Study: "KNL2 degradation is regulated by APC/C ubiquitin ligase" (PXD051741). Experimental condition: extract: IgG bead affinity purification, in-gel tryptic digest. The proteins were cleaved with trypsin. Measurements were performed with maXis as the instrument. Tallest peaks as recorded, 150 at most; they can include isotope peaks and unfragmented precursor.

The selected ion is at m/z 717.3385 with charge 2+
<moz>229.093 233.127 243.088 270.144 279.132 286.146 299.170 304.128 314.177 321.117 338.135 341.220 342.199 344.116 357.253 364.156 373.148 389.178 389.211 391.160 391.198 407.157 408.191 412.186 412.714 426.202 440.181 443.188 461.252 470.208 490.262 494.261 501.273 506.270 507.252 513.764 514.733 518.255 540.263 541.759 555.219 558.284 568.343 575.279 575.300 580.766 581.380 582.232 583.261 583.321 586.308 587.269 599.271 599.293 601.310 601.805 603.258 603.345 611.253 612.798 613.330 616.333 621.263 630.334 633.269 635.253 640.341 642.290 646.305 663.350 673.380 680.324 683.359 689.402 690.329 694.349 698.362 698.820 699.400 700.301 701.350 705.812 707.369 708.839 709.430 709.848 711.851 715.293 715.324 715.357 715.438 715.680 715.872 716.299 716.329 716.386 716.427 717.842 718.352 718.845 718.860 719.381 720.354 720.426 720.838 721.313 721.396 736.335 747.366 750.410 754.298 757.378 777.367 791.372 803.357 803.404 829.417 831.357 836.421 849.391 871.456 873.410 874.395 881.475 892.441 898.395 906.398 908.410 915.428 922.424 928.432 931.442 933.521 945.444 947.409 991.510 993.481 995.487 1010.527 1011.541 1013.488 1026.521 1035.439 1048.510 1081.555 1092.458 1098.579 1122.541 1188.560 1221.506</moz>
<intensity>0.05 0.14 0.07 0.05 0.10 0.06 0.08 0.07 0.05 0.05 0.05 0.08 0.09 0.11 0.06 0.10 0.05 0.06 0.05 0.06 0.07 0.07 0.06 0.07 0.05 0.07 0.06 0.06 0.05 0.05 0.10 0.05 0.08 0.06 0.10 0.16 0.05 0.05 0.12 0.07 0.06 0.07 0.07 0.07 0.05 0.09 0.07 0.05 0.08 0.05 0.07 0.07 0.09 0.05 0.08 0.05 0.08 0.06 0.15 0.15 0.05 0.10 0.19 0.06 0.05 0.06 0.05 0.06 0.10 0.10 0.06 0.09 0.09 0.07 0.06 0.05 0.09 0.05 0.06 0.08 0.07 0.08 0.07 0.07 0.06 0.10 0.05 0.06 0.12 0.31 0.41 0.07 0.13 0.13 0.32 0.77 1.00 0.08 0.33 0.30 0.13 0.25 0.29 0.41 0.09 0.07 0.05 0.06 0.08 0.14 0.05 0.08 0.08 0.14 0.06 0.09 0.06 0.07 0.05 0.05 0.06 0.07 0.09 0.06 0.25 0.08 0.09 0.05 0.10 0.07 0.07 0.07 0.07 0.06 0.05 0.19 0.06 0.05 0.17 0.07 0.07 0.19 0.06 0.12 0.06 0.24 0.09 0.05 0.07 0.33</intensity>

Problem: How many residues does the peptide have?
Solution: Number of residues: 13.

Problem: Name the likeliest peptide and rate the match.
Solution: LVEGEDGIDAMER - fairly confident

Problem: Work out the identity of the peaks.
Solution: 286.146: y2-H2O | 342.199: b3 | 603.258: y5-H2O | 611.253: y11++ | 621.263: y5 | 700.301: b7 | 791.372: y7 | 906.398: y8 | 928.432: b9 | 1035.439: y9 | 1092.458: y10 | 1221.506: y11

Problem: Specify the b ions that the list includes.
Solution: b3, b7 and b9.

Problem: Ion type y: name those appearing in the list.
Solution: y5, y7, y8, y9, y10 and y11.

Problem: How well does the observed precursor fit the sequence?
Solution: The error is +8.4 ppm, given a calculated m/z of 717.3325.